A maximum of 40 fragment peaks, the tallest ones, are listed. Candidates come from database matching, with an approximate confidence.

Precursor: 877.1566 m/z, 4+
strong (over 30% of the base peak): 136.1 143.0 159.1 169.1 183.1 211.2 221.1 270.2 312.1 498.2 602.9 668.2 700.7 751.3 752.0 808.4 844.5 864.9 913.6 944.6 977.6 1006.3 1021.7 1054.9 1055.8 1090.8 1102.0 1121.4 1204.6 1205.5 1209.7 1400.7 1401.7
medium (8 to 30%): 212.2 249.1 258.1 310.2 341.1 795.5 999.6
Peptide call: AAADLMTYCDAHACEDPLITPVPTSENPFREK (90%)
Theoretical neutral mass: 3504.6000 Da
Protein: Guanine nucleotide-binding protein G(I)/G(S)/G(O) subunit gamma-3 (Gng3, P63216)
Protein positions: 37-68
Organism: Mus musculus
Ions assigned: Imm-Y 136.1, b2 143.0, y2-H2O 258.1, y10++ 602.9, y13++ 751.3, y8 1006.3, b21++ 1102.0, y10 1204.6, y10 isotope 1205.5, y12 1400.7

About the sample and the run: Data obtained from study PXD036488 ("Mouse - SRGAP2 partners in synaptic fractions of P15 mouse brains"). The sample was taken from Mus musculus. Sample details: strain: Swiss; material: brain synaptic membrane fraction; time: postnatal day 15; extract: co-immunoprecipitation, on-bead tryptic digest. Proteins were proteolysed with trypsin. Acquisition details: instrument Orbitrap Fusion, fragmentation HCD. Fragment m/z values are accurate only to about 0.5.